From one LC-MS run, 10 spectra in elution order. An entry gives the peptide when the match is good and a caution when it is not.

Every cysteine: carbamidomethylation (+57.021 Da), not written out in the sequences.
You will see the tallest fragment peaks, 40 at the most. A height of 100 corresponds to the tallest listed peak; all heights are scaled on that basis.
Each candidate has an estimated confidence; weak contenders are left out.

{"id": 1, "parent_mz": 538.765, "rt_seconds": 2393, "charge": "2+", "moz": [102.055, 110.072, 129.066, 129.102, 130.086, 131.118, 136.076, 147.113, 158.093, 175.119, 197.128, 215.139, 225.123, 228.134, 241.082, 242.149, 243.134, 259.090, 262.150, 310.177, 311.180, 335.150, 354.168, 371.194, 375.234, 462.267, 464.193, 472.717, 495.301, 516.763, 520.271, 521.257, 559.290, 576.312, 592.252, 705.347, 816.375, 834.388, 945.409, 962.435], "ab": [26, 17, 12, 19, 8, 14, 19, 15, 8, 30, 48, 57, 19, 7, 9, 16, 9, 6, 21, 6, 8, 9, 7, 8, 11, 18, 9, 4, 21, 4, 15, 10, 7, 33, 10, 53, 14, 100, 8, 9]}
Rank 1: EIEENSLSR
Est. probability: 0.99
Peak annotations: 175.119 (y1); 262.150 (y2); 375.234 (y3); 462.267 (y4); 576.312 (y5); 705.347 (y6); 834.388 (y7); 243.134 (b2); 158.093 (y1-NH3); 225.123 (b2-H2O); 354.168 (b3-H2O); 102.055 (a1); 215.139 (a2); 241.082 (int(EE-H2O)); 259.090 (int(EE))

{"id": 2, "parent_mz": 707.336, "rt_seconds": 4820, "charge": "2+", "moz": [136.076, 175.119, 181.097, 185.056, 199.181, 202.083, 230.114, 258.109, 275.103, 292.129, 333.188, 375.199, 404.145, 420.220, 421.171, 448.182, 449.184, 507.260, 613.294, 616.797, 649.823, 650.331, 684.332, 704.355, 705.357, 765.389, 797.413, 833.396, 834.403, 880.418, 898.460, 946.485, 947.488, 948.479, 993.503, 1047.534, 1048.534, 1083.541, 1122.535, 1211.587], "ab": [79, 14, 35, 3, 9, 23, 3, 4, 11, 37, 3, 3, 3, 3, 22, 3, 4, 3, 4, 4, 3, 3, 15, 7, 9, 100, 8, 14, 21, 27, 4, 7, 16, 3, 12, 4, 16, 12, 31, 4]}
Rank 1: unknown

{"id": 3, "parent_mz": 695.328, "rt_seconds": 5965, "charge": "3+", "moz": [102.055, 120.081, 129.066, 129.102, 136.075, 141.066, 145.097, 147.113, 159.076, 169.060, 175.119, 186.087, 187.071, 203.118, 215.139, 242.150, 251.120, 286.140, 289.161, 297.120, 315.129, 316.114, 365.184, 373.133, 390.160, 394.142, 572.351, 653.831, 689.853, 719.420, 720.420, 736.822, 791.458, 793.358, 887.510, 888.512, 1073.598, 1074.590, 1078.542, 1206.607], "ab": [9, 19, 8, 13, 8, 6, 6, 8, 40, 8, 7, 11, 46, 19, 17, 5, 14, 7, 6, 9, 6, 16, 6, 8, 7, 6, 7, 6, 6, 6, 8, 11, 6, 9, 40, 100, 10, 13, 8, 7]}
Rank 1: FMDAVVVEDENTGKECIK
Est. probability: 0.40
Peak annotations: 147.113 (y1); 394.142 (b3); 129.102 (y1-H2O); 251.120 (a2); 102.055 (imm. E); 120.081 (imm. F)

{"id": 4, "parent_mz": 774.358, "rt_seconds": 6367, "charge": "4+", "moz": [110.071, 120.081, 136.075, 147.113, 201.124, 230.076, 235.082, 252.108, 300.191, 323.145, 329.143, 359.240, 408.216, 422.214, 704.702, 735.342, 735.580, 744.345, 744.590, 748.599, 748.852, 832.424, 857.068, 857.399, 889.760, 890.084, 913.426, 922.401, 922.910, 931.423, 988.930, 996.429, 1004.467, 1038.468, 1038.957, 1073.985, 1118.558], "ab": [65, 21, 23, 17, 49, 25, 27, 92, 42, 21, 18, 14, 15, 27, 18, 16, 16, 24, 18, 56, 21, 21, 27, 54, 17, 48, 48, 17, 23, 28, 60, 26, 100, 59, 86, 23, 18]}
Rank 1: unknown

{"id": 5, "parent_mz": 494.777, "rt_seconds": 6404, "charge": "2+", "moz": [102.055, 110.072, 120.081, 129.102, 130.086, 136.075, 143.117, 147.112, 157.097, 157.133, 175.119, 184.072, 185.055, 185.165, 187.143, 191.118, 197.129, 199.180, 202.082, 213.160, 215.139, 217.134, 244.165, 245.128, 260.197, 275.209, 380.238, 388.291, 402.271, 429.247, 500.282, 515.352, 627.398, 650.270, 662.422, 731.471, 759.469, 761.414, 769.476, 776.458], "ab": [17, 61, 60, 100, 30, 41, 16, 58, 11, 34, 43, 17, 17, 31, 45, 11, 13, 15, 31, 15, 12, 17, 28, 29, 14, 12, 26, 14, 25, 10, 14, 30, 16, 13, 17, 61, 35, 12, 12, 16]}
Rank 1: NDPFIAALK
Est. probability: 0.95
Peak annotations: 147.112 (y1); 260.197 (y2); 402.271 (y4); 515.352 (y5); 662.422 (y6); 759.469 (y7); 380.238 (y7++); 129.102 (y1-H2O); 130.086 (y1-NH3); 429.247 (y8-NH3++); 202.082 (a2); 500.282 (int(PFIAA)); 120.081 (imm. F)

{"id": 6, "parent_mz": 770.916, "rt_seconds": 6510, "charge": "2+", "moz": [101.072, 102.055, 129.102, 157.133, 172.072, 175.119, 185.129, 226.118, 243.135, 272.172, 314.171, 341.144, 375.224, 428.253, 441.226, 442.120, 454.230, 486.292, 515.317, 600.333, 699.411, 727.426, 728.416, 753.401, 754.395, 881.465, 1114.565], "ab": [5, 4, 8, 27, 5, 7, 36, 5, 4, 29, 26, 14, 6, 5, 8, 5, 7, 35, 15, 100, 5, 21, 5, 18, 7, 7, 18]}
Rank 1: ALELSEQAVPQDLK
Est. probability: 0.90
Peak annotations: 375.224 (y3); 600.333 (y5); 699.411 (y6); 1114.565 (y10); 185.129 (b2); 314.171 (b3); 129.102 (y1-H2O); 881.465 (y8-NH3); 157.133 (a2); 226.118 (int(PQ)); 243.135 (int(LE)); 341.144 (int(PQD)); 454.230 (int(PQDL)); 101.072 (imm. Q); 102.055 (imm. E)

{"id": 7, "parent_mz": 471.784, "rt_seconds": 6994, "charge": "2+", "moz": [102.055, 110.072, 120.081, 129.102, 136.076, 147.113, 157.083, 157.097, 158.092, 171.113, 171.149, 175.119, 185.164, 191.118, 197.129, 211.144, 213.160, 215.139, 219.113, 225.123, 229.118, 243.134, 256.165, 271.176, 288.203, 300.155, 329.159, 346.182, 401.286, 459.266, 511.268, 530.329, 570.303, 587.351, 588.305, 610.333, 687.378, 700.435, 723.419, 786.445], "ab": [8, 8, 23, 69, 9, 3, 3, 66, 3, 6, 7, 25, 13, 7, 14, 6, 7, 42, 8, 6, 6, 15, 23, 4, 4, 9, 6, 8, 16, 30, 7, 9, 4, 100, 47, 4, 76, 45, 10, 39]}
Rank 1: none found

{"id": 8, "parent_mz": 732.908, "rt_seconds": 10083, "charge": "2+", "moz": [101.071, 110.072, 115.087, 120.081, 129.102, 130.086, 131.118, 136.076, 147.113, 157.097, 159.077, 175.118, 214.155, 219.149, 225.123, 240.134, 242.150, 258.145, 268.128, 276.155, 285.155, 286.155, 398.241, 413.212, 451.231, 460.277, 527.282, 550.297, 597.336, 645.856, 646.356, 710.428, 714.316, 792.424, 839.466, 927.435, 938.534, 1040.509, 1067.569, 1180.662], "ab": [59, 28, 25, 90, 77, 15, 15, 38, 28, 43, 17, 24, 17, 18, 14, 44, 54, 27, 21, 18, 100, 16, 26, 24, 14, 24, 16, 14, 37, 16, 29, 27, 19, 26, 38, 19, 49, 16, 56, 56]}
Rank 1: no peptide assigned
Some peaks fit a peptide that may have been co-isolated: ASVFGSSAEDGFLNVWDHEK, 3+, precursor 732.34. Ions: 147.113 (y1); 159.077 (b2); 258.145 (b3); 276.155 (y2); 413.212 (y3); 714.316 (y5); 927.435 (y7); 1040.509 (y8)

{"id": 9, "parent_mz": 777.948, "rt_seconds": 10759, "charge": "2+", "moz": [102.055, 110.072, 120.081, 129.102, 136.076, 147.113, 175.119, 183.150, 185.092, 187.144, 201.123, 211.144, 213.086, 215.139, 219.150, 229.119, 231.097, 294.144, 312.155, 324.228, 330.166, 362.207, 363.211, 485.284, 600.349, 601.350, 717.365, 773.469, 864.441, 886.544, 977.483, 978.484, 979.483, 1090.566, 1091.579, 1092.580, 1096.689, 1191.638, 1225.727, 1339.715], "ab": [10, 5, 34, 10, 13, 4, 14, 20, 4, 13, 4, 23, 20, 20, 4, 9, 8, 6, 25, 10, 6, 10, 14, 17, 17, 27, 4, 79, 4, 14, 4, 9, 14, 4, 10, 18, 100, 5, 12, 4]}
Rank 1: ETVEPIIPIIFQR
Est. probability: 0.98
Peak annotations: 175.119 (y1); 773.469 (y6); 886.544 (y7); 1096.689 (y9); 1225.727 (y10); 231.097 (b2); 330.166 (b3); 213.086 (b2-H2O); 312.155 (b3-H2O); 102.055 (a1); 183.150 (int(PI-CO)); 201.123 (int(TV)); 211.144 (int(PI)); 229.119 (int(VE)); 324.228 (int(PII)); 120.081 (imm. F)

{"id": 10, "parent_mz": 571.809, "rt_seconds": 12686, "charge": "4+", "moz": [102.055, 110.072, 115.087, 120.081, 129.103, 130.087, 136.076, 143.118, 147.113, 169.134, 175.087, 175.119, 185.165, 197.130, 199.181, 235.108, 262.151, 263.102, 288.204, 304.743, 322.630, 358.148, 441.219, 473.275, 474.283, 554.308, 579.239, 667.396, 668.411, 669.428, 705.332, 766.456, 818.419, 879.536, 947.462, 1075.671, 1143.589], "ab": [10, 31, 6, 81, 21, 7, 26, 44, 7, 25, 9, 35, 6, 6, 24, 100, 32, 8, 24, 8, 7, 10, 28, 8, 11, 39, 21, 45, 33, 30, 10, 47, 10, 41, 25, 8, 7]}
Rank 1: DFTFVHGYIEPVLVILHER
Est. probability: 0.90
Peak annotations: 175.119 (y1); 441.219 (y3); 554.308 (y4); 667.396 (y5); 766.456 (y6); 879.536 (y7); 1075.671 (y9); 263.102 (b2); 235.108 (a2); 169.134 (int(PV-CO)); 197.130 (int(PV)); 102.055 (imm. E); 110.072 (imm. H); 120.081 (imm. F); 136.076 (imm. Y)

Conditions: The peptides come from proteins digested with trypsin. The experiment used Q Exactive as its mass spectrometer.